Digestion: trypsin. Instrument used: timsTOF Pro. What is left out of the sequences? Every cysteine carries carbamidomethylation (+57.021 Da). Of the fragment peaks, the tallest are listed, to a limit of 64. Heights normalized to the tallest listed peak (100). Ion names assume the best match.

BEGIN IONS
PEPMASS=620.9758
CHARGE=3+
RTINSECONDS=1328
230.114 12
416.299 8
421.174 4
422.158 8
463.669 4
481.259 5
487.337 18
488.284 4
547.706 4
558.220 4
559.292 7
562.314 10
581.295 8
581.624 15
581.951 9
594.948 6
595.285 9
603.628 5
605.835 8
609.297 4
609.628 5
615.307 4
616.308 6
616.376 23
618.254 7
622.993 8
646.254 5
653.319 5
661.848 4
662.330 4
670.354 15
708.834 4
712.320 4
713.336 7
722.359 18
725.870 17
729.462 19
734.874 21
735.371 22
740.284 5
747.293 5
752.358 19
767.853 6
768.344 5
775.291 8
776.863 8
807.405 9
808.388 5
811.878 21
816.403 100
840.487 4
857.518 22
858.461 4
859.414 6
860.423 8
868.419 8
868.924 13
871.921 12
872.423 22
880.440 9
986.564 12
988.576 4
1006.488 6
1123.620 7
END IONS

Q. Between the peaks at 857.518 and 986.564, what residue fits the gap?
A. The spacing comes out at 129.046. That corresponds to glutamate (E), residue mass 129.043.

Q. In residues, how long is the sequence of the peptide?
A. Number of residues: 15.

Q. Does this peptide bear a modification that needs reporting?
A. No, none.

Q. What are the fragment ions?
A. y3+ = 416.30 | y4+ = 487.34 | y5+ = 616.38 | y6+ = 729.46 | y7+ = 857.52 | y8+ = 986.56 | y9+ = 1123.62 | y9++ = 562.31 | y10++ = 605.84 | y11++ = 670.35 | y12++ = 734.87 | y13++ = 816.40 | y14++ = 880.44 | b2+ = 230.11 | y7-NH3+ = 840.49 | y11-NH3++ = 661.85 | y12-H2O++ = 725.87 | y13-H2O++ = 807.41 | y14-NH3++ = 871.92 | b9-NH3++ = 558.22 | parent-NH3+++ = 615.31 | int. QYE = 421.17 | int. YEE = 422.16 | y12++ isotope = 735.37 | y14-NH3++ isotope = 872.42

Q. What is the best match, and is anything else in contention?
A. TQYEESHEQIEALRK (99%)

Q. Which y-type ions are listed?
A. y3, y4, y5, y6, y7, y8, y9, y10, y11, y12, y13 and y14.

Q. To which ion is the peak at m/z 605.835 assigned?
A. At m/z 605.835: y10++, corresponding to the last 10 residues (SHEQIEALRK), charge 2+.